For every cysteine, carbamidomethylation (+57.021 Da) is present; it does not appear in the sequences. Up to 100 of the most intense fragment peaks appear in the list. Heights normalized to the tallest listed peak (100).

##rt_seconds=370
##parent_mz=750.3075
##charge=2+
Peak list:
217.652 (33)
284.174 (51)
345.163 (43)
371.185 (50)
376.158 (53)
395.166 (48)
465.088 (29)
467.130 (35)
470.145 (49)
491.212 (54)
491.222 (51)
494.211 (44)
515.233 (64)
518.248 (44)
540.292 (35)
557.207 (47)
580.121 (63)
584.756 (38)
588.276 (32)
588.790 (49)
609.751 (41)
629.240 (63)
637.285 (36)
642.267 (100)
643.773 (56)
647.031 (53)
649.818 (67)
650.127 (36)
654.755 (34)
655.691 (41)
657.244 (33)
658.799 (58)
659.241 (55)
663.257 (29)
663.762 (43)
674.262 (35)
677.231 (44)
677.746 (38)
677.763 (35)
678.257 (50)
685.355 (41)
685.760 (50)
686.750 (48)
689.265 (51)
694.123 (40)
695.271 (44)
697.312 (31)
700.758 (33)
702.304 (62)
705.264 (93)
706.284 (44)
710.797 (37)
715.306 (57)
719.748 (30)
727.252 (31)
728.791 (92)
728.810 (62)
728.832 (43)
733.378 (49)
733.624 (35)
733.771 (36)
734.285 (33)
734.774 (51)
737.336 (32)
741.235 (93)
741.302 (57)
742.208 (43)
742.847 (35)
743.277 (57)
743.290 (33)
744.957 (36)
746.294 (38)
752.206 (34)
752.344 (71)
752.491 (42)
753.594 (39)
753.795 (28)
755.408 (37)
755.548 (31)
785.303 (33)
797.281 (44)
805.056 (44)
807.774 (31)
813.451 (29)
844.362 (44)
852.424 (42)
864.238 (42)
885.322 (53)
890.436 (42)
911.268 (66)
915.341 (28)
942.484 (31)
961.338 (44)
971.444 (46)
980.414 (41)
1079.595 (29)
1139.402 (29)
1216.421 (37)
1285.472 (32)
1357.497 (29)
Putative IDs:
1) TDDTSHQEAACHK, 0.45
Ions assigned: y11^2+ at 642.267, y4 at 515.233, y6 at 715.306, precursor-H2O^2+ at 741.302, y2 at 284.174, y8 at 980.414, y10^2+ at 584.756, b11 at 1216.421, b6 at 657.244, b7 at 785.303, y6-H2O at 697.312

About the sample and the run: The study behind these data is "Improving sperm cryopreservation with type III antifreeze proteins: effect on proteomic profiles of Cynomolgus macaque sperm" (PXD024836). Protein digestion was performed with trypsin. Instrument | timsTOF Pro.